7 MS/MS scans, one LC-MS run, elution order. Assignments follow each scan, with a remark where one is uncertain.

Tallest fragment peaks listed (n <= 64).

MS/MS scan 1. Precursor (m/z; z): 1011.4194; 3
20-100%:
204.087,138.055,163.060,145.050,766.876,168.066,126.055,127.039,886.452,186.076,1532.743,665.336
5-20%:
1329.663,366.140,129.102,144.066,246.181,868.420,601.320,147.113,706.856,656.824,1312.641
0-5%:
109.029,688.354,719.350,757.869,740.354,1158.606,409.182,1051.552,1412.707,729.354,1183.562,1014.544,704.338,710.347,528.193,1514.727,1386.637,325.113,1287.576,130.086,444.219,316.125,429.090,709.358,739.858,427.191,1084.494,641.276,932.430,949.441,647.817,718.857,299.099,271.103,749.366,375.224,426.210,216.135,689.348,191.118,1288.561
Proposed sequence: GN[Glycan:HexNAc2Hex8]GSKPTSPEEVK
Reliability: 90%
Mods: an N-glycan of composition HexNAc2Hex8 on N2; Chemical formula: C119H198N18O72; Monoisotopic mass: 3031.2385 Da; Share of listed intensity explained: 64%; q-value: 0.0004; Taxon: Mus musculus; Measured neutral mass: 3031.236 Da
Assigned peaks: 147.113 = y1; 246.181 = y2; 375.224 = y3; 601.320 = y5; 688.354 = y6; 886.452 = y8; 1014.544 = y9; 1158.606 = y11; 316.125 = b4; 444.219 = b5; 729.354 = b8; 1084.494 = b11; 1183.562 = b12; 129.102 = y1-H2O; 130.086 = y1-NH3; 299.099 = b4-NH3; 426.210 = b5-H2O; 427.191 = b5-NH3; 138.055 = ox HexNAc fragment; 144.066 = ox HexNAc fragment; 168.066 = ox HexNAc-2H2O; 186.076 = ox HexNAc-H2O; 204.087 = ox HexNAc; 366.140 = ox HexHexNAc; 528.193 = ox Hex2HexNAc; 665.336 = Y0(2+); 766.876 = Y1(2+); 868.420 = Y2(2+); 949.441 = Y3(2+); 1329.663 = Y0; 1532.743 = Y1; 216.135 = int SK; 641.276 = int PTSPEE

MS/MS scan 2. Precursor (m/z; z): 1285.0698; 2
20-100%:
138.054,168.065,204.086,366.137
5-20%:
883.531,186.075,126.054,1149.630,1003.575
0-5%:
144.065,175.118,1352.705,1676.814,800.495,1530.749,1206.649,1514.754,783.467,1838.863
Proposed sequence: unassigned
Measured neutral mass: 2568.125 Da

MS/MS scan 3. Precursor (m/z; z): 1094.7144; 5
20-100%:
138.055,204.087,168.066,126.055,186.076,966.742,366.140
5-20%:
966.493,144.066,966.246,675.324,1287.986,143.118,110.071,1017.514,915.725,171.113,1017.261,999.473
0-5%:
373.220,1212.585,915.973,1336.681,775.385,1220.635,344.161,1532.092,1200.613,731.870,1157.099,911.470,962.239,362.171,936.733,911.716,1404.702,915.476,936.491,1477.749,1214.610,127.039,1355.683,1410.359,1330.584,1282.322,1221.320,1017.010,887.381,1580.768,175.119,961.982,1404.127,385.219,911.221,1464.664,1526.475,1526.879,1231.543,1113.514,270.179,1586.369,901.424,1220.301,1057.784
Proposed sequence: IRDQELEDNVHISPN[Glycan:HexNAc5Hex4Fuc1]GSIITIVGTRPSNHGAYR at M+1
Reliability: 90%
Mods: an N-glycan of composition HexNAc5Hex4Fuc1 on N15; Chemical formula: C226H367N55O101; Monoisotopic mass: 5467.5272 Da; Share of listed intensity explained: 78%; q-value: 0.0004; Taxon: Mus musculus; Measured neutral mass: 5468.536 Da (M+1 peak)
Assigned peaks: 175.119 = y1; 901.424 = y8; 385.219 = b3; 999.473 = b8; 1113.514 = b9; 1212.585 = b10; 675.324 = b11(2+); 731.870 = b12(2+); 775.385 = b13(2+); 138.055 = ox HexNAc fragment; 144.066 = ox HexNAc fragment; 168.066 = ox HexNAc-2H2O; 186.076 = ox HexNAc-H2O; 204.087 = ox HexNAc; 366.140 = ox HexHexNAc; 915.476 = Y0(4+); 966.246 = Y1(4+); 1017.010 = Y2(4+); 1220.301 = Y0(3+); 1287.986 = Y1(3+); 1336.681 = Y1+Fuc(3+); 1355.683 = Y2(3+); 270.179 = int IVG; 110.071 = imm(H); 915.725 = Y0(4+) iso1; 915.973 = Y0(4+) iso2; 966.493 = Y1(4+) iso1; 966.742 = Y1(4+) iso2; 1017.261 = Y2(4+) iso1; 1017.514 = Y2(4+) iso2; 1220.635 = Y0(3+) iso1

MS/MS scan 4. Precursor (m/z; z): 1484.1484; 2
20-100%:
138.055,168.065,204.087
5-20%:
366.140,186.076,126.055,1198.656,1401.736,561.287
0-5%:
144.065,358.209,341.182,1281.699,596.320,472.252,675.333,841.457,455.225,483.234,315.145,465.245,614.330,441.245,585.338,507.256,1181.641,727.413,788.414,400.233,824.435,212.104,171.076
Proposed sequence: AWGISVLNPNK plus an N-glycan near 1769 Da; its composition is open
Reliability: 90%
Measured neutral mass: 2966.282 Da
Assigned peaks: 358.209 = y3; 472.252 = y4; 585.338 = y5; 315.145 = b3; 614.330 = b6; 727.413 = b7; 841.457 = b8; 341.182 = y3-NH3; 455.225 = y4-NH3; 596.320 = b6-H2O; 824.435 = b8-NH3; 138.055 = ox HexNAc fragment; 144.065 = ox HexNAc fragment; 168.065 = ox HexNAc-2H2O; 186.076 = ox HexNAc-H2O; 204.087 = ox HexNAc; 366.140 = ox HexHexNAc; 1198.656 = Y0; 1401.736 = Y1; 212.104 = int NP

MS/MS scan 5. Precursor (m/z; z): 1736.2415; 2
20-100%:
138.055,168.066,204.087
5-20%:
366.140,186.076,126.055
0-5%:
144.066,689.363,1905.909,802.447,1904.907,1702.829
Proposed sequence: unassigned
Measured neutral mass: 3470.468 Da

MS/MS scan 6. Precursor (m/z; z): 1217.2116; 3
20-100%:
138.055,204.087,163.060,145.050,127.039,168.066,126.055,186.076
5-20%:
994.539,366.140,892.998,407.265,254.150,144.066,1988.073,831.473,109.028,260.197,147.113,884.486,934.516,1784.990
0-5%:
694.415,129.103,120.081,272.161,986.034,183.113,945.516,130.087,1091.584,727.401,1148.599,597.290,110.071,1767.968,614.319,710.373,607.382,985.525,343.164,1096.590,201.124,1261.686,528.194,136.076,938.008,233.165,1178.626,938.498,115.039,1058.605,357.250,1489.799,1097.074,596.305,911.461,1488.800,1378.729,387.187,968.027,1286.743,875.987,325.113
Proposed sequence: LSALDNLLN[Glycan:HexNAc2Hex9]HSSIFLK
Reliability: 90%
Mods: an N-glycan of composition HexNAc2Hex9 on N9; Chemical formula: C151H249N23O79; Monoisotopic mass: 3648.6174 Da; Share of listed intensity explained: 59%; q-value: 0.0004; Taxon: Mus musculus; Measured neutral mass: 3648.613 Da
Assigned peaks: 147.113 = y1; 260.197 = y2; 407.265 = y3; 607.382 = y5; 694.415 = y6; 831.473 = y7; 945.516 = y8; 1058.605 = y9; 201.124 = b2; 272.161 = b3; 614.319 = b6; 727.401 = b7; 1091.584 = b10; 1178.626 = b11; 1378.729 = b13; 129.103 = y1-H2O; 130.087 = y1-NH3; 183.113 = b2-H2O; 254.150 = b3-H2O; 596.305 = b6-H2O; 597.290 = b6-NH3; 710.373 = b7-NH3; 138.055 = ox HexNAc fragment; 144.066 = ox HexNAc fragment; 168.066 = ox HexNAc-2H2O; 186.076 = ox HexNAc-H2O; 204.087 = ox HexNAc; 366.140 = ox HexHexNAc; 528.194 = ox Hex2HexNAc; 892.998 = Y0(2+); 994.539 = Y1(2+); 1784.990 = Y0; 1988.073 = Y1; 343.164 = int LDN; 387.187 = int SALD; 110.071 = imm(H); 120.081 = imm(F)

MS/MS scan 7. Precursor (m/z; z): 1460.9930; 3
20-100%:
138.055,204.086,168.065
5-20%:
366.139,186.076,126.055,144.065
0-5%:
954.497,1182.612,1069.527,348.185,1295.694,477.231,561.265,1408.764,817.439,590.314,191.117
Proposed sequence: no reliable match
Measured neutral mass: 4379.957 Da

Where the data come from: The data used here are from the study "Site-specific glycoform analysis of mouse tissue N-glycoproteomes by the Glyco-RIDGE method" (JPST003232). The sample comes from Mus musculus. Tissue proteins digested, glycopeptides enriched and desialylated (sialidase), optionally fractionated on ODS; analysed on monolithic column nanoLC with LTQ Orbitrap Velos, data-dependent HCD. Recorded for this sample: material: spleen. Enzyme: trypsin. MS used: LTQ Orbitrap Velos.